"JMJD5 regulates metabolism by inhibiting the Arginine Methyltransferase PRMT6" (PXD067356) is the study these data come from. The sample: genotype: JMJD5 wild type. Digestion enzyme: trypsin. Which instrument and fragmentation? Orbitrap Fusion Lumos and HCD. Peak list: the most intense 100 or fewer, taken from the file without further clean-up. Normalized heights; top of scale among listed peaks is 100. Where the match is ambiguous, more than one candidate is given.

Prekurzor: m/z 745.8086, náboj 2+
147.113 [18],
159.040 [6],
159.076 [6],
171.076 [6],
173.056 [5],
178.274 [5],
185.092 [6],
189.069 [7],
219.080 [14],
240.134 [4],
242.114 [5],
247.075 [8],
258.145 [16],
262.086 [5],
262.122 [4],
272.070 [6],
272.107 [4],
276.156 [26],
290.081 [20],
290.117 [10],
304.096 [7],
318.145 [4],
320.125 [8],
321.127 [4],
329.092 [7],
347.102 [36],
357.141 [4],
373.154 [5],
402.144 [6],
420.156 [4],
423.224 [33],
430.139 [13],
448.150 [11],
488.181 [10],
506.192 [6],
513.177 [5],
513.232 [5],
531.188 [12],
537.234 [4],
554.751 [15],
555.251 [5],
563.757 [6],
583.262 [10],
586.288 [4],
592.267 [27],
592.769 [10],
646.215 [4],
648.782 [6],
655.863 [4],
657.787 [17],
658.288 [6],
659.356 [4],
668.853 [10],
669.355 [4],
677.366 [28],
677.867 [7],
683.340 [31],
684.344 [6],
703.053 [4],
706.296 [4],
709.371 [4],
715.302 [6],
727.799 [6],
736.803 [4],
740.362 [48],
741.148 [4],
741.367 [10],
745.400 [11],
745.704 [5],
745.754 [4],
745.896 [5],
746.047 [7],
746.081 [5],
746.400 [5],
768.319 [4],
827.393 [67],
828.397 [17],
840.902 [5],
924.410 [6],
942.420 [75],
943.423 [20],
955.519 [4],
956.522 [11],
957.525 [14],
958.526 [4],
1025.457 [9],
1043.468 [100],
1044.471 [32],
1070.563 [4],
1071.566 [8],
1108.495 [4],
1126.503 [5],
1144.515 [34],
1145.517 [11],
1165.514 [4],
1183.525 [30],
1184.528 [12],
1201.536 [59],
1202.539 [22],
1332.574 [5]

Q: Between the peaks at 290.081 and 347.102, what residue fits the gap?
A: A residue mass of 57.021, that of glycine (G), matches the observed gap of 57.021.

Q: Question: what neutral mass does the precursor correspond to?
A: Taking the proton mass 1.00728 off the m/z and then multiplying by 2 gives 1489.603 Da.

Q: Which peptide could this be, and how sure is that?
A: [Carbamyl]-DMGTTDSGPYFEK (prob. 85%)

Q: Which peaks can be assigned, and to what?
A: 147.11 -> y_1; 276.16 -> y_2; 423.22 -> y_3; 586.29 -> y_4; 683.34 -> y_5; 740.36 -> y_6; 827.39 -> y_7; 942.42 -> y_8; 1043.47 -> y_9; 1144.52 -> y_10; 1201.54 -> y_11; 1332.57 -> y_12; 159.04 -> b_1; 290.08 -> b_2; 347.10 -> b_3; 448.15 -> b_4; 258.15 -> y_2-H2O; 924.41 -> y_8-H2O; 1025.46 -> y_9-H2O; 513.23 -> y_9-H2O++; 1126.50 -> y_10-H2O; 563.76 -> y_10-H2O++; 1183.53 -> y_11-H2O; 592.27 -> y_11-H2O++; 657.79 -> y_12-H2O++; 272.07 -> b_2-H2O; 329.09 -> b_3-H2O; 430.14 -> b_4-H2O; 531.19 -> b_5-H2O; 646.22 -> b_6-H2O; 262.09 -> a_2; 420.16 -> a_4; 736.80 -> precursor-H2O++; 159.08 -> GT internal; 189.07 -> MG internal; 242.11 -> SGP internal; 272.11 -> MGT-H2O internal; 290.12 -> MGT internal; 318.15 -> GPY internal; 357.14 -> DSGP internal; 537.23 -> PYFE internal; 592.77 -> y_11-H2O++ isotope; 658.29 -> y_12-H2O++ isotope; 684.34 -> y_5 isotope; 741.37 -> y_6 isotope; 828.40 -> y_7 isotope; 943.42 -> y_8 isotope; 1044.47 -> y_9 isotope; 1145.52 -> y_10 isotope; 1184.53 -> y_11-H2O isotope; 1202.54 -> y_11 isotope

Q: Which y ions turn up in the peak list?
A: y1, y2, y3, y4, y5, y6, y7, y8, y9, y10, y11 and y12.

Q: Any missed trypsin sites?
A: Zero.

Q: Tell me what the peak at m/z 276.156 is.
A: m/z 276.156: y_2, the last 2 residues (EK), charge 1+.